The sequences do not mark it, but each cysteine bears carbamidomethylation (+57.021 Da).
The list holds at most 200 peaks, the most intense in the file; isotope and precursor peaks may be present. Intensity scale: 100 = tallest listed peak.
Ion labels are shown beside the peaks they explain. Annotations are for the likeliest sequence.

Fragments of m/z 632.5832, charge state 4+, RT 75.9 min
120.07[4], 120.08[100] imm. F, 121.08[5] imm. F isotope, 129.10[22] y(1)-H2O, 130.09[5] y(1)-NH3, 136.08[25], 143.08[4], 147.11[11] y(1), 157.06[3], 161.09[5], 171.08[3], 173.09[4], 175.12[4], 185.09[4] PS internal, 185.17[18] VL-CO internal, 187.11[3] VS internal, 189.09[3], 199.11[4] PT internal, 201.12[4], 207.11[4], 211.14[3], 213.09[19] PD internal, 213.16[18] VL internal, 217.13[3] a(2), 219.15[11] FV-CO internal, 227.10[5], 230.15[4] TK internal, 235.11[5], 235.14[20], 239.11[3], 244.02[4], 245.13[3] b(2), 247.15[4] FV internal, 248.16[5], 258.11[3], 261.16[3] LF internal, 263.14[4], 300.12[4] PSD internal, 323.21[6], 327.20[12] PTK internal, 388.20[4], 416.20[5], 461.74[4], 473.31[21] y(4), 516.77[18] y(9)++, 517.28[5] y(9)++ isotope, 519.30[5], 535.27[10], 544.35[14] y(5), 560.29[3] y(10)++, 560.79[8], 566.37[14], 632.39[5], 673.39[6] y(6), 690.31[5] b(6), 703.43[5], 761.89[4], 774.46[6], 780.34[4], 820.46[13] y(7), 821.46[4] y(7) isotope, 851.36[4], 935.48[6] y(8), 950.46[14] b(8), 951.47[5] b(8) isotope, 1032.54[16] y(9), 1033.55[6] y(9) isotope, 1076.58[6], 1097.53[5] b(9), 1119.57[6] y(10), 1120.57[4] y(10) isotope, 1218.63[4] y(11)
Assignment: FPSDKDLFFVLVSPDFEAPTKK
Estimated confidence: confident, 98%
Mods: none
Monoisotopic mass: 2526.3046 Da
Matched intensity: 67%
Bonds covered: 13 of 21
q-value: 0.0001
Measured neutral mass: 2526.304 Da
Order not fixed by the main ion series: F1-P2, S3-D6, L7-F8, V10-L11, P19-K21

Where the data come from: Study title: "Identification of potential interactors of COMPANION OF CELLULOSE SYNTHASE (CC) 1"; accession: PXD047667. Sample from Arabidopsis thaliana. Immunoprecipitation-mass spectrometry to identify proteins interacting with COMPANION OF CELLULOSE SYNTHASE 1 (CC1), a cellulose synthase complex component that maintains cellulose synthesis under salt stress. GFP-CC1 expressed in the cc1cc2 double mutant was pulled down with anti-GFP beads, with the plasma membrane marker GFP-Lti6b as negative control. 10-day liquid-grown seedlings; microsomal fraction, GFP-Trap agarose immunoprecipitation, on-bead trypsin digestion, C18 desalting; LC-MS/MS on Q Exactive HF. Conditions of this sample: material: seedlings; time: 10 days growth; medium: liquid half-strength Murashige and Skoog with 1% sucrose; extract: microsomal fraction, anti-GFP immunoprecipitation. Protein cleavage by trypsin. Mass spectrometer Q Exactive HF, fragmentation HCD.